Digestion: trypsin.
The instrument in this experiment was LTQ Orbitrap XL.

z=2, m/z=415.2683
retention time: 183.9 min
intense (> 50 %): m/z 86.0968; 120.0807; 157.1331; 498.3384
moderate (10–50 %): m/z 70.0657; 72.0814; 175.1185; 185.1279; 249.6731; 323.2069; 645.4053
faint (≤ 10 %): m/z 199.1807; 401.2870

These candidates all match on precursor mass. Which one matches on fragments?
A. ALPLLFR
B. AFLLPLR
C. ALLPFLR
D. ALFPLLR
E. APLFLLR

Answer: D
In terms of matched b and y ions, the counts are 4 for A, 3 for B, 4 for C, 7 for D and 2 for E.

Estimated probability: 0.98
Annotated peaks:
y1	175.1185
y3	401.2870
y4	498.3384
y4²⁺	249.6731
y5	645.4053
y5²⁺	323.2069
b2	185.1279
a2	157.1331
immonium P	70.0657
immonium L/I	86.0968
immonium F	120.0807